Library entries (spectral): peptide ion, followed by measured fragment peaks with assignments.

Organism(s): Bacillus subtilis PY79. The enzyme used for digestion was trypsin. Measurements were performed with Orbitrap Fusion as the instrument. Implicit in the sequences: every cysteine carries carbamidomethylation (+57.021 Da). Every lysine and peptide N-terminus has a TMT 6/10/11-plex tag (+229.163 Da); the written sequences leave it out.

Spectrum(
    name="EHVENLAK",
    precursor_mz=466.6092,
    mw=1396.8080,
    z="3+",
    productMz=np.array([496.273, 259.272, 447.313, 468.278, 376.276, 359.213, 230.170, 724.385, 838.427, 595.341, 560.398, 110.071, 474.240, 674.441, 306.153, 567.346, 292.156, 370.675, 774.447, 611.300, 331.218, 793.405, 696.389, 810.432, 175.119, 712.349, 136.076, 803.484, 821.402, 786.460, 248.181, 345.197, 102.055, 176.160, 570.382, 446.245, 657.415, 441.266, 740.343, 814.453, 583.305, 200.139, 244.093, 558.309, 757.423, 226.082, 653.366, 659.467, 201.123, 1059.622, 313.244, 473.329, 457.298, 373.758, 616.400, 785.473, 279.134, 188.160, 294.145, 539.339, 229.118, 685.410, 183.113, 452.283]),
    relInt=np.array([1.000, 0.567, 0.502, 0.371, 0.340, 0.263, 0.223, 0.195, 0.185, 0.176, 0.153, 0.127, 0.103, 0.090, 0.077, 0.074, 0.072, 0.062, 0.061, 0.060, 0.054, 0.046, 0.046, 0.042, 0.039, 0.038, 0.038, 0.037, 0.037, 0.035, 0.034, 0.031, 0.031, 0.028, 0.028, 0.027, 0.026, 0.025, 0.025, 0.025, 0.022, 0.022, 0.021, 0.020, 0.020, 0.020, 0.019, 0.019, 0.019, 0.018, 0.018, 0.018, 0.018, 0.018, 0.017, 0.017, 0.017, 0.016, 0.016, 0.016, 0.016, 0.016, 0.015, 0.015]),
    label=["b2", "", "y2", "a2", "y1", "b1", "whole tag", "b4", "b5", "b3", "y3", "Imm-H", "", "y4", "", "a3", "", "", "", "", "a1", "", "a4", "a5", "", "", "", "y5", "b5-NH3", "y5-NH3", "", "", "Imm-E", "", "", "", "y4-NH3", "", "", "", "", "", "internal-EN", "", "", "internal-EN-H2O", "", "", "internal-VE-CO", "", "", "", "", "", "", "y5-H2O", "", "", "", "", "internal-VE", "", "", ""]
)
Probability correct: 0.99

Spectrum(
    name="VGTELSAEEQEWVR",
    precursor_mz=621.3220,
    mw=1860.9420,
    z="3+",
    productMz=np.array([616.353, 259.268, 798.459, 376.277, 846.413, 729.437, 975.457, 717.371, 737.418, 816.470, 175.120, 588.358, 230.171, 487.310, 460.269, 1046.493, 589.311, 1133.525, 489.362, 110.072, 102.055, 600.358, 900.481, 957.446, 598.342, 274.188, 329.240, 469.299, 887.506, 700.345, 828.403, 2186.044, 701.442, 444.267, 1016.549, 241.083, 317.176, 999.548, 386.262, 841.501, 240.099, 258.109, 136.076, 869.495, 201.088, 301.245, 2158.045, 369.142, 788.474, 173.093, 1187.501, 248.182, 459.315, 257.162, 159.077, 618.405, 183.113, 709.423, 612.834, 872.489, 859.512, 501.289, 257.125, 443.242]),
    relInt=np.array([1.000, 0.473, 0.385, 0.304, 0.303, 0.289, 0.285, 0.252, 0.247, 0.242, 0.228, 0.226, 0.225, 0.218, 0.204, 0.175, 0.169, 0.168, 0.142, 0.139, 0.127, 0.122, 0.111, 0.111, 0.107, 0.107, 0.100, 0.092, 0.091, 0.091, 0.090, 0.086, 0.083, 0.080, 0.079, 0.078, 0.077, 0.074, 0.072, 0.071, 0.069, 0.065, 0.060, 0.058, 0.055, 0.055, 0.054, 0.053, 0.051, 0.050, 0.050, 0.045, 0.045, 0.045, 0.043, 0.041, 0.040, 0.038, 0.037, 0.036, 0.036, 0.036, 0.034, 0.034]),
    label=["b4", "", "b6-H2O", "", "y6", "b5", "y7", "y5", "", "b6", "y1", "a4", "whole tag", "b3", "y3", "y8", "y4", "y9", "", "", "Imm-E", "", "", "y7-H2O", "b4-H2O", "y2", "b1", "b3-H2O", "b7", "y5-NH3", "y6-H2O", "", "a5", "", "b8", "", "", "", "b2", "", "internal-EQ-H2O", "internal-EQ", "", "b7-H2O", "internal-AE", "a1", "", "", "a6", "internal-AE-CO", "", "", "a3", "y2-NH3", "internal-GT", "", "", "", "", "", "a7", "", "", "y3-NH3"]
)
Probability correct: 0.99

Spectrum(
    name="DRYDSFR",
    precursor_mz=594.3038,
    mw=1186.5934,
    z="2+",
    productMz=np.array([259.272, 1187.602, 409.220, 585.793, 1127.571, 175.119, 762.364, 230.170, 779.390, 1012.454, 1031.506, 843.413, 585.300, 390.198, 969.438, 1145.580, 849.396, 345.198, 985.496, 707.405, 687.311, 1030.507, 120.081, 576.787, 248.181, 866.423, 995.434, 1029.476, 376.276, 459.277, 826.386, 158.092, 207.113, 176.160, 873.377, 1109.563, 136.076, 110.071, 562.276, 530.351, 506.729, 987.455, 952.426, 968.471, 647.336, 530.282, 493.252, 115.087, 1106.511, 501.299, 965.411, 737.368, 484.273, 1013.492, 831.384, 112.087, 524.248, 838.430, 783.380, 719.358, 273.213, 188.160, 315.264, 305.161]),
    relInt=np.array([1.000, 0.763, 0.509, 0.471, 0.359, 0.331, 0.323, 0.295, 0.279, 0.245, 0.239, 0.207, 0.183, 0.179, 0.144, 0.134, 0.134, 0.131, 0.128, 0.127, 0.117, 0.114, 0.110, 0.110, 0.108, 0.093, 0.091, 0.085, 0.085, 0.082, 0.080, 0.076, 0.070, 0.069, 0.069, 0.066, 0.064, 0.063, 0.061, 0.060, 0.057, 0.055, 0.054, 0.053, 0.052, 0.051, 0.051, 0.051, 0.049, 0.048, 0.046, 0.044, 0.043, 0.043, 0.042, 0.042, 0.042, 0.042, 0.040, 0.039, 0.039, 0.038, 0.038, 0.037]),
    label=["", "precursor", "y3", "precursor-NH3 2+", "", "y1", "b4-NH3", "whole tag", "b4", "", "", "y6", "precursor-H2O 2+", "b4 2+", "", "", "b5-NH3", "b1", "a6", "", "y5", "", "Imm-F", "", "", "b5", "", "", "", "", "y6-NH3", "y1-NH3", "", "", "", "", "Imm-Y", "", "", "", "", "", "", "", "b3-NH3", "", "", "", "", "b2", "", "", "b2-NH3", "b6", "", "Imm-R-NH3", "y4", "a5", "", "", "", "", "", "y2-NH3"]
)
Probability correct: 0.99

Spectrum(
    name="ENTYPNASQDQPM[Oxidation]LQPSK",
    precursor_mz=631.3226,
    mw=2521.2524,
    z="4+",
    productMz=np.array([1261.745, 259.266, 560.362, 1103.612, 574.306, 737.370, 376.277, 230.171, 136.076, 709.375, 546.311, 463.309, 245.096, 212.103, 473.257, 1197.650, 787.407, 345.198, 716.369, 886.476, 248.181, 110.071, 1019.502, 671.397, 556.295, 917.554, 475.346, 658.363, 804.470, 1032.580, 539.341, 948.466, 981.598, 1086.595, 587.326, 546.383, 719.359, 283.141, 359.214, 741.320, 771.449, 991.528, 530.279, 675.427, 693.345, 176.160, 486.240, 874.466, 801.507, 1218.651, 764.437, 676.401, 1243.731, 1734.971, 688.424, 670.410, 358.181, 181.097, 473.331, 458.283, 613.260, 545.279, 175.119, 533.334]),
    relInt=np.array([1.000, 0.387, 0.301, 0.186, 0.181, 0.165, 0.162, 0.142, 0.110, 0.065, 0.057, 0.055, 0.050, 0.045, 0.044, 0.042, 0.041, 0.041, 0.038, 0.035, 0.035, 0.034, 0.032, 0.032, 0.031, 0.031, 0.029, 0.029, 0.027, 0.026, 0.026, 0.025, 0.025, 0.025, 0.024, 0.024, 0.022, 0.021, 0.021, 0.019, 0.019, 0.019, 0.019, 0.018, 0.018, 0.018, 0.018, 0.018, 0.017, 0.017, 0.017, 0.016, 0.016, 0.015, 0.015, 0.015, 0.014, 0.014, 0.014, 0.014, 0.013, 0.013, 0.013, 0.013]),
    label=["", "", "y3", "", "b3", "b4", "y1", "whole tag", "Imm-Y", "a4", "a3", "y2", "", "", "b2", "", "", "", "", "", "", "", "b7", "y4-NH3", "b3-H2O", "", "", "", "", "", "", "b6", "y7-CH4SO", "", "y8 2+", "", "b4-H2O", "internal-PNA", "b1", "", "", "", "", "", "", "", "internal-QPM[Oxidation]L", "", "y5", "", "", "", "", "", "y4", "y4-H2O", "internal-PM[Oxidation]L", "", "", "", "internal-PNASQD", "", "", ""]
)
Probability correct: 0.99